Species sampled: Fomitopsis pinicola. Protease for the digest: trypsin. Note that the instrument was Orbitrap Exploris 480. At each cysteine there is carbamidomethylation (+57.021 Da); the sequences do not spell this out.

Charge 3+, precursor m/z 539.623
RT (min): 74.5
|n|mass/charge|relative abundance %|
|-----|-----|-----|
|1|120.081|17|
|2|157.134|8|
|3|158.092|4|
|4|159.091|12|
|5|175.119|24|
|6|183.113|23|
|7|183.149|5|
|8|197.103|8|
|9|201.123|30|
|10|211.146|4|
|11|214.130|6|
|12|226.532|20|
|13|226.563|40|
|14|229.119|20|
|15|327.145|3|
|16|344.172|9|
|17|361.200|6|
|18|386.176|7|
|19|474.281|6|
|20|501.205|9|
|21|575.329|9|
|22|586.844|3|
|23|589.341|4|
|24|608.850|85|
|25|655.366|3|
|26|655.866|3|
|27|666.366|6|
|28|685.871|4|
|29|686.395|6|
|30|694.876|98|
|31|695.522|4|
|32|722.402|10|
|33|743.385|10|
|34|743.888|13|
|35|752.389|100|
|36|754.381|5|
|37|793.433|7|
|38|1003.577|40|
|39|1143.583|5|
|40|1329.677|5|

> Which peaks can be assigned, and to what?
ion	m/z
immonium F	120.081
y1-NH3	158.092
immonium W	159.091
y1	175.119
PI-CO internal	183.149
a2	201.123
PI internal	211.146
GR internal	214.130
b2	229.119
y2-NH3	344.172
y2	361.200
GDGR internal	386.176
y3	474.281
y4	575.329
y10 2+	608.850
y11 2+	666.366
y12-H2O 2+	685.871
y12 2+	694.876
y5	722.402
y13-H2O 2+	743.385
y13-H2O 2+ 13C	743.888
y13 2+	752.389
y6	793.433
y8	1003.577
b11	1143.583

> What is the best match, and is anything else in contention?
LDGDGRPIAFTLWR
Confidence: 0.99

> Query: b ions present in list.
b2 and b11.

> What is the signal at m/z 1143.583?
The identity of the m/z 1143.583 peak is b11: the first 11 residues (LDGDGRPIAFT), charge 1+.